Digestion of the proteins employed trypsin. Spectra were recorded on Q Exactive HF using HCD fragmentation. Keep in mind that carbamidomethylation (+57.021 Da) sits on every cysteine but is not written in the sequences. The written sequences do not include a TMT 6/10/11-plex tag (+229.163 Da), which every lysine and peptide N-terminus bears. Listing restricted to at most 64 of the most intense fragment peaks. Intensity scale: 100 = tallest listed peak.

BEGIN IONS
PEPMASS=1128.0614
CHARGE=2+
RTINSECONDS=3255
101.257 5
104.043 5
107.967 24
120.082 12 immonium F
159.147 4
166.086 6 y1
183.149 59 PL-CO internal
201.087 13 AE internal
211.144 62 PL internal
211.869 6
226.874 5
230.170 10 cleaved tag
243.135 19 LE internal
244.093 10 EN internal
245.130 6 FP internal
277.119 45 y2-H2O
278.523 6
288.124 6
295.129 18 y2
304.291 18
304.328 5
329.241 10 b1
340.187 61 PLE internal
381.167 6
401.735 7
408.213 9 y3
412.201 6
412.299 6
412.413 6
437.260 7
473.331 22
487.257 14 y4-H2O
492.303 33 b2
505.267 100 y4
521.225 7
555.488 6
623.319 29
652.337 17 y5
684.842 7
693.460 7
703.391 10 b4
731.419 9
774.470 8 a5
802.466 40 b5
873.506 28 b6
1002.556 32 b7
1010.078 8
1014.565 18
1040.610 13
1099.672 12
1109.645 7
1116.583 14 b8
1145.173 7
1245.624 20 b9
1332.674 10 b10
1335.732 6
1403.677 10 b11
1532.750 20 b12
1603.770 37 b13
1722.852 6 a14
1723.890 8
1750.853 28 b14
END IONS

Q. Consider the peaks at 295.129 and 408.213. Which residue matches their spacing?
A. The spacing of 113.084 matches leucine or isoleucine (L/I), whose residue mass is 113.084.

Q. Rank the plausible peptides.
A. VYPNVAENESAEAFPLEF
Chance of being right: 99%

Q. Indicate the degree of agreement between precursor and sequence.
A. Compared with the calculated m/z (1128.0571), the error amounts to +3.8 ppm.

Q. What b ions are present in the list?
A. b1, b2, b4, b5, b6, b7, b8, b9, b10, b11, b12, b13 and b14.